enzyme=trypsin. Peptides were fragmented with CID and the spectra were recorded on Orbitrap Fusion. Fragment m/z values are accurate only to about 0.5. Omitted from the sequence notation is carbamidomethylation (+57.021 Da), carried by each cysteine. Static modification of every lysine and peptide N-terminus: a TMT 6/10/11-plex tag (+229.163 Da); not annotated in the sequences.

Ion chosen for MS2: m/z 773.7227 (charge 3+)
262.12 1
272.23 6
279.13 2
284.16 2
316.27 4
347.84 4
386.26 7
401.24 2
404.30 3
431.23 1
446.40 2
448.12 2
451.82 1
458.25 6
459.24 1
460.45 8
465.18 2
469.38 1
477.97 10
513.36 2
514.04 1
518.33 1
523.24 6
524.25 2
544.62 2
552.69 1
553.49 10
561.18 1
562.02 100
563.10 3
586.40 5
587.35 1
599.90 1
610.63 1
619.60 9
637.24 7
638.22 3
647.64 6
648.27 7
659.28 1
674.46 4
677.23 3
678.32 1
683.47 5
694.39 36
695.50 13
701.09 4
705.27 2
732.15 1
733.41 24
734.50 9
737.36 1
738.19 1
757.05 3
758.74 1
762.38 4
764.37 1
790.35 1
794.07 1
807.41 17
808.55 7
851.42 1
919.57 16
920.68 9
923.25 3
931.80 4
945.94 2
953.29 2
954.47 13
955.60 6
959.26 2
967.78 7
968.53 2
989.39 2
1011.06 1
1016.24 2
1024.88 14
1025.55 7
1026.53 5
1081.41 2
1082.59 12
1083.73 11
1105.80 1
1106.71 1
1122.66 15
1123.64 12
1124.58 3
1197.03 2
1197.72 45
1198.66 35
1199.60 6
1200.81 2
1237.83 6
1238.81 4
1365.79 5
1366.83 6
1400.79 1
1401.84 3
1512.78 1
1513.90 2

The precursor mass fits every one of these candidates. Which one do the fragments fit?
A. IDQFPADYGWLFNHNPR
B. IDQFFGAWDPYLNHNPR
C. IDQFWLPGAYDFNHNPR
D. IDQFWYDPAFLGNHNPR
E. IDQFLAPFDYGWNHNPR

D, i.e. IDQFWYDPAFLGNHNPR.

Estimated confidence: 0.99
Labelled peaks: {"y2": 272.23, "y6++": 347.84, "y3": 386.26, "y7++": 404.30, "b2": 458.25, "b2 iso1": 459.24, "y8++": 477.97, "y9++": 513.36, "y4": 523.24, "y4 iso1": 524.25, "y10-NH3++": 553.49, "y10++": 562.02, "b3": 586.40, "b3 iso1": 587.35, "y11++": 619.60, "y5": 637.24, "y5 iso1": 638.22, "b9-H2O++": 674.46, "b9++": 683.47, "y6": 694.39, "y6 iso1": 695.50, "y12++": 701.09, "b4": 733.41, "b4 iso1": 734.50, "b10++": 757.05, "y7": 807.41, "y7 iso1": 808.55, "b5": 919.57, "b5 iso1": 920.68, "y8": 954.47, "y8 iso1": 955.60, "b15++": 1024.88, "y9": 1025.55, "y9 iso1": 1026.53, "b6": 1082.59, "y10": 1122.66, "y10 iso1": 1123.64, "b7": 1197.72, "b7 iso1": 1198.66, "b9": 1365.79, "b10": 1512.78}